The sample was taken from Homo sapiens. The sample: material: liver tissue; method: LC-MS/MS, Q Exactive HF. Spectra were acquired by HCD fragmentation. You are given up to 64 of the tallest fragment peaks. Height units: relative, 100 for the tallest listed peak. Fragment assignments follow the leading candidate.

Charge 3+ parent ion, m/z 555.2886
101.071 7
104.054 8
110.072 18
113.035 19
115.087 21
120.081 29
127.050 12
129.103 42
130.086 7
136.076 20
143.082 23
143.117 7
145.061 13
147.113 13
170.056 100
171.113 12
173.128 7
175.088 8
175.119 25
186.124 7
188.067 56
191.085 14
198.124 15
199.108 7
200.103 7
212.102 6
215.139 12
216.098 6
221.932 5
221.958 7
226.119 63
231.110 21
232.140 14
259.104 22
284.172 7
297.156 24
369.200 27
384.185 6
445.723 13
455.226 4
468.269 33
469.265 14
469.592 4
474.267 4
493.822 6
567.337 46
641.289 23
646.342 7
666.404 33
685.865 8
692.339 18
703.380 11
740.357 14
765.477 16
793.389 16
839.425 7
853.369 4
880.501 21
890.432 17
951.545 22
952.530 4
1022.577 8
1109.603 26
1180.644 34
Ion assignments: 175.119 = y1 +R, 232.140 = y2 +G, 369.200 = y3 +H, 468.269 = y4 +V, 567.337 = y5 +V, 284.172 = y5 2+, 666.404 = y6 +V, 765.477 = y7 +V, 880.501 = y8 +D, 951.545 = y9 +A, 1022.577 = y10 +A, 1109.603 = y11 +S, 1180.644 = y12 +A, 703.380 = y14 2+ +PQ, 188.067 = b2 +[Carbamyl]-SG, 259.104 = b3 +A, 646.342 = y13-NH3 2+, 170.056 = b2-H2O, 231.110 = a3, 115.087 = internal-AA-CO, 143.082 = internal-AA, 198.124 = internal-PQ-CO, 200.103 = internal-QA, 226.119 = internal-PQ, 297.156 = internal-APQ, 384.185 = internal-PQAS, 455.226 = internal-PQASA, 101.071 = imm(Q), 110.072 = imm(H)
Peptide matches:
1. [Carbamyl]-SGAPQASAADVVVVHGR, probability 0.99
Modifications: carbamylation on the N-terminus; Elemental formula: C69H114N24O24; Intensity explained: 63%; Bond coverage: 14 of 16; Protein: 3-ketoacyl-CoA thiolase, peroxisomal (ACAA1, P09110); Position in protein: 28-44; Precursor neutral mass: 1662.844 Da; Order not fixed by the main ion series: S1-G2, P4-Q5